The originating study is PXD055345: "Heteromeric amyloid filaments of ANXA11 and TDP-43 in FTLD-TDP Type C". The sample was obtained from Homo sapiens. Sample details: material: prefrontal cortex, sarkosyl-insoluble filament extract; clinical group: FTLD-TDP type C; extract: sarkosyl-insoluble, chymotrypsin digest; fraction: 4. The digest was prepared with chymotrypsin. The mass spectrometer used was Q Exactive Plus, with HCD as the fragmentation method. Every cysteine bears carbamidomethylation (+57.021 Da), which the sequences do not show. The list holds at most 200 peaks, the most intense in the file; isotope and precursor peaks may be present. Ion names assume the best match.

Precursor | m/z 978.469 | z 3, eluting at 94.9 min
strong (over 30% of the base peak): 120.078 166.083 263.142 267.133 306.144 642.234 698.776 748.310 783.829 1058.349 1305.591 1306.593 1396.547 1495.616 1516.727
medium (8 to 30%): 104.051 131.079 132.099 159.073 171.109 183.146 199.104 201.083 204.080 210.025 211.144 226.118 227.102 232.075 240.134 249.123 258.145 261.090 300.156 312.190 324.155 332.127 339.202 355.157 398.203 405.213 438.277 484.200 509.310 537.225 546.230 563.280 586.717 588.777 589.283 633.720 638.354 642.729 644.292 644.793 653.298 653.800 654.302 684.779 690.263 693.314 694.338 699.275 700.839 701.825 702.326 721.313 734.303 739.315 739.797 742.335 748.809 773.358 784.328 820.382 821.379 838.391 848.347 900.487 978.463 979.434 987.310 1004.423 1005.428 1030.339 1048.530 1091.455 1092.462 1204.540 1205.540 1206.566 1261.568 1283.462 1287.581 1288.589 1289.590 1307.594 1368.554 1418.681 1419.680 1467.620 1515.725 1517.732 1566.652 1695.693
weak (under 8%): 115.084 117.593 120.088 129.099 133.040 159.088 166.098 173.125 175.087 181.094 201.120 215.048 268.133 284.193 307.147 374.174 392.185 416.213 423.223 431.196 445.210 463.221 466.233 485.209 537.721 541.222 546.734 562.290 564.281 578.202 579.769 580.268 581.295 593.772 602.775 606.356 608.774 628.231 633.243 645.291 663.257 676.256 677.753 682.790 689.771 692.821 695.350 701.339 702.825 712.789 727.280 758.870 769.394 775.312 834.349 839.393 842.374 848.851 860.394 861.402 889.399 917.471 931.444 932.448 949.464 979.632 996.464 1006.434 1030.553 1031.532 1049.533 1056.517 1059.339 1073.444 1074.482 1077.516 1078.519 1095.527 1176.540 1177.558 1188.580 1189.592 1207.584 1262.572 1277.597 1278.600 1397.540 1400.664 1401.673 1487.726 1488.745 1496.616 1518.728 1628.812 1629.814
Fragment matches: a2 at 204.080, b2 at 232.075, internal TVG-H2O at 240.134, y2-H2O at 249.123, internal TVG at 258.145, y2 at 267.133, y3-H2O at 306.144, y3-H2O+i at 307.147, internal LTP at 312.190, y3 at 324.155, y4-H2O at 405.213, y4 at 423.223, internal FDSL at 463.221, internal PEQE at 484.200, b9-H2O(2+) at 537.225, internal PEQEG at 541.222, b9(2+) at 546.230, b9(2+)+i at 546.734, y6-H2O at 563.280, y6-H2O+i at 564.281, y6 at 581.295, b10-H2O(2+) at 593.772, b10(2+) at 602.775, b11-H2O(2+) at 644.292, b11-H2O(2+)+i at 644.793, b11-H2O(2+)+2i at 645.291, b11(2+) at 653.298, b11(2+)+i at 653.800, b11(2+)+2i at 654.302, b12-H2O(2+) at 692.821, b12-NH3(2+) at 693.314, internal PLPEQE at 694.338, b12(2+) at 701.825, b12(2+)+i at 702.326, b12(2+)+2i at 702.825, b6 at 742.335, internal PREQFD at 773.358, a7 at 861.402, b7 at 889.399, y10-H2O at 917.471, p(3+) at 978.463, b8 at 1004.423, b8+i at 1005.428, b8+2i at 1006.434, b9-H2O at 1073.444, b9 at 1091.455, b9+i at 1092.462, a10 at 1176.540, b10 at 1204.540, b10+i at 1205.540, a11 at 1277.597, a11+i at 1278.600, b11-H2O at 1287.581, b11-H2O+i at 1288.589, b11-H2O+2i at 1289.590, b11 at 1305.591, b11+i at 1306.593, b11+2i at 1307.594, y14-H2O at 1400.664, y14-H2O+i at 1401.673, y14 at 1418.681, y14+i at 1419.680, a13 at 1487.726, b13 at 1515.725, b13+i at 1516.727, b13+2i at 1517.732, b13+3i at 1518.728, y16 at 1628.812, y16+i at 1629.814
First choice: ACPREQFDSLTPLPEQEGPTVGTVGTF
Confidence: 90%
Mods: only the fixed ones
Molecular formula: C128H197N33O44S
Theoretical neutral mass: 2932.3913 Da
Cleavages seen: 13 of 26
Neutral mass: 2932.385 Da